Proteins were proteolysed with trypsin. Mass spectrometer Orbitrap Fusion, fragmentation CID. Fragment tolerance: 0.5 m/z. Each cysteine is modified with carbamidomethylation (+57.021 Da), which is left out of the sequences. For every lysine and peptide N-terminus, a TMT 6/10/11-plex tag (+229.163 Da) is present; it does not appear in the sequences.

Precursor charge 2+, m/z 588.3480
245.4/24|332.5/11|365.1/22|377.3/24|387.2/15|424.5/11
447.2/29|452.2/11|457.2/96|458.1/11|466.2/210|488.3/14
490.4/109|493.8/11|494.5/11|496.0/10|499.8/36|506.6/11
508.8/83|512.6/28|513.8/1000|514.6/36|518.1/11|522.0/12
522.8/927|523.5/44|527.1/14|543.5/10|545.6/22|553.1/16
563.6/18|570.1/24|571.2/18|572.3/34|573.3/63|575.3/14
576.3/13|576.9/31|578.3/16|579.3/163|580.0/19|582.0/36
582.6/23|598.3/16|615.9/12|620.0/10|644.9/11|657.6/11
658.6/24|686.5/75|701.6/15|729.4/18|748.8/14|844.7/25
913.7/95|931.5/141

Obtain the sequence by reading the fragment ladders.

Precursor (2+) at m/z 588.3480: neutral mass 1174.681 Da.

In the y series, reading runs from the C-terminus and begins at water plus a proton (19.018):
y2 245.4: +226.4 = possibly E + P, or L/I + L/I
y4 447.2: +201.8 = possibly A + M, or D + S, or T + T
y ion 686.5: +239.3 = a stretch of undetermined residues
MH+ exceeds the last y ion by 489.2, corresponding to possibly E + M, or F + L/I, or L/I + M(+15.99), or P + Y, after taking off the terminal +229.16

b series read N-terminus first; origin at a proton (1.007):
b1 377.3: +376.3 = F with the terminal +229.16
b2 490.4: +113.1 = L/I
b4 658.6: +168.2 = possibly A + P
b ion 844.7: +186.1 = possibly W, or A + D, or E + G, or S + V
b ion 931.5: +86.8 = S
From the last b ion up to MH+ less water: 226.2 = possibly E + P, or L/I + L/I

Across the two ladders, b 658.6 to the complement of y 447.2: 70.9 = A
Across the two ladders, b 844.7 to the complement of y 447.2: 115.2 = D

Result: FL<gap 168.2>ADS<gap 226.4>, incomplete where a mass is shown. L is written for L/I.

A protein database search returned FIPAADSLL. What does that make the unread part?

168.2 Da is PA, whose residues add up to 168.090.
226.4 Da is LL, whose residues add up to 226.168.
Calculated mass 1174.680 Da; observed 1174.681 Da.

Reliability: near certain, 99%
Interpreted peaks:
245.4: y2
377.3: b1
447.2: y4
490.4: b2
579.3: precursor-H2O++
658.6: b4
686.5: y7
844.7: b6
913.7: b7-H2O
931.5: b7